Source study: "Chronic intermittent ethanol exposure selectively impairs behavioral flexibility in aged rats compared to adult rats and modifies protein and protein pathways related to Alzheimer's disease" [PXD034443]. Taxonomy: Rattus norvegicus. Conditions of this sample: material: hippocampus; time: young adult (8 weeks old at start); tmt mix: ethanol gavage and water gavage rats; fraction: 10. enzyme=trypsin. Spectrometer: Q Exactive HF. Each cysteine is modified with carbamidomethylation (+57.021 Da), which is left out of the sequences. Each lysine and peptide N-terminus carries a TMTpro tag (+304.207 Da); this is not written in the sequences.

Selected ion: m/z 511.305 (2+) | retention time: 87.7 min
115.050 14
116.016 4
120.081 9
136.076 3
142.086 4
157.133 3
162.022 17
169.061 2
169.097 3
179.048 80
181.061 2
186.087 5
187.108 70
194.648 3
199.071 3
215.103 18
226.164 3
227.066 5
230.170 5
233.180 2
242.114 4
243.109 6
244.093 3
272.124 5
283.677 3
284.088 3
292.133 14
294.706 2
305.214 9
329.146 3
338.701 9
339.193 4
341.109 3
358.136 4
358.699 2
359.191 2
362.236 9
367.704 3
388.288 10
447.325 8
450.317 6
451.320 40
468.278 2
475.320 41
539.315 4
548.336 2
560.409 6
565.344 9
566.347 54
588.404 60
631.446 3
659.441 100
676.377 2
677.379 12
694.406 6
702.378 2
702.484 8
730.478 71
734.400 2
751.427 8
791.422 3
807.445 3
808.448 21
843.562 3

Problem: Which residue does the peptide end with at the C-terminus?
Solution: Cysteine, C.

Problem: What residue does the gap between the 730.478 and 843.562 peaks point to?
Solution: gap=113.084; residue=leucine or isoleucine (L/I); residue mass=113.084

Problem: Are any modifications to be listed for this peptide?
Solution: None.

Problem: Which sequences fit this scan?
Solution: GLIAAIC
Confidence: 0.90
Next best: GILAAIC, probability 0.05
Leucine and isoleucine cannot be told apart here.

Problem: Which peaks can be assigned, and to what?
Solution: 179.048 = y(1) +C, 292.133 = y(2) +I, 362.236 = b(1) +G, 475.320 = b(2) +L, 588.404 = b(3) +I, 659.441 = b(4) +A, 730.478 = b(5) +A, 843.562 = b(6) +I, 447.325 = a(2), 560.409 = a(3), 631.446 = a(4), 702.484 = a(5), 305.214 = cleaved tag

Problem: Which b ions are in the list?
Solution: b1, b2, b3, b4, b5 and b6.

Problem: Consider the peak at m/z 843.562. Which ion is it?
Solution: Peak m/z 843.562 -> b(6): the first 6 residues (GLIAAI), charge 1+.